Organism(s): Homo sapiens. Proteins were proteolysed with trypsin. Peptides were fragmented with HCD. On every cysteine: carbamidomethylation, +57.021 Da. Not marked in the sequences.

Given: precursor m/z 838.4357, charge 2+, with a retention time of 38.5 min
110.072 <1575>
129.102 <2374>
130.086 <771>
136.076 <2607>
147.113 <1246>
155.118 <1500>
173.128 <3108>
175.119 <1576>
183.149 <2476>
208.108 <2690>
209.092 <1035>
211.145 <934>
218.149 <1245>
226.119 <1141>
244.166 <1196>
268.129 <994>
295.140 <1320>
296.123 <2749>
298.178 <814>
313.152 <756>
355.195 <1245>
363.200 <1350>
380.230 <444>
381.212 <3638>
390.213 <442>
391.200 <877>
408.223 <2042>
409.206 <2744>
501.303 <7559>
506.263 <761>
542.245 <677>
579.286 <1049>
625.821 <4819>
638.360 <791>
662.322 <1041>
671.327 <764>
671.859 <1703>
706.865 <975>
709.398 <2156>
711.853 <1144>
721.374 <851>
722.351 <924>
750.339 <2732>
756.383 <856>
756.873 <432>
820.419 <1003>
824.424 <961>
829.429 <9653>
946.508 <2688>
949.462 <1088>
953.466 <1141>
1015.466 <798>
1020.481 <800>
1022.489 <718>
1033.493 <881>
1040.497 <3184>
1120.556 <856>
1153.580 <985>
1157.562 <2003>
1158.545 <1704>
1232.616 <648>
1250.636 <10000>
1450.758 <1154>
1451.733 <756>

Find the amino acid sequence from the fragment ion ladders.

The neutral mass of the precursor (m/z 838.4357, 2+) is 1674.857 Da.

y series | from C-terminus | start H2O + H+ (19.018):
y1 147.113: +128.095 = K
y2 218.149: +71.036 = A
y(n) 501.303: +283.154 = a gap (residues unknown)
y(n) 638.360: +137.057 = H
y(n) 709.398: +71.038 = A
y(n) 824.424: +115.026 = D
y(n) 953.466: +129.042 = E
y(n) 1040.497: +87.031 = S
y(n) 1153.580: +113.083 = L/I
y(n) 1250.636: +97.056 = P
y(n) 1450.758: +200.122 = tentatively L/I + S, or T + V, order unknown
Subtracting the last y ion from MH+: 225.11 = tentatively P + Q, order unknown

b series (read from the N-terminus; start 1.007, a proton):
b2 226.119: +225.112 = tentatively P + Q, order unknown
b3 313.152: +87.033 = S

The complement of y 1250.636 lies 113.08 from b 313.152: L/I

Reading, N- to C-terminus: <225.112>SLPLSEDAH<283.154>AK (unresolved stretches are given as masses). I and L are not distinguished.

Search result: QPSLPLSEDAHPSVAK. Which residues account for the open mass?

QP weighs 225.111, for the gap of 225.112.
PSV weighs 283.153, for the gap of 283.154.
The whole peptide comes to 1674.858 Da, against 1674.857 measured.

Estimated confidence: high
Peak annotations:
- y12, 1250.636
- prec-H2O(2+), 829.429
- y5, 501.303
- y12(2+), 625.821
- y10, 1040.497
- b3-NH3, 296.123
- b4-NH3, 409.206
- b2-H2O, 208.108
- LP-CO internal, 183.149
- y1-H2O, 129.102
- y7, 709.398
- b4-H2O, 408.223
- b11-H2O, 1157.562
- b11-NH3, 1158.545
- Imm-H, 110.072
- b3-H2O, 295.140
- y1, 147.113
- y2, 218.149
- PSVA internal, 355.195
- y14, 1450.758
- b2, 226.119
- y9, 953.466
- b9-H2O, 949.462
- b11-H2O(2+), 579.286
- b2-NH3, 209.092
- y11, 1153.580
- y8, 824.424
- LP internal, 211.145
- b15-H2O(2+), 756.383
- PSL internal, 298.178
- y6, 638.360
- y1-NH3, 130.086
- b13-H2O(2+), 671.327
- b5-NH3, 506.263
- b3, 313.152
- y10-H2O, 1022.489
- PLSED internal, 542.245
- y12-H2O, 1232.616
- b15-NH3(2+), 756.873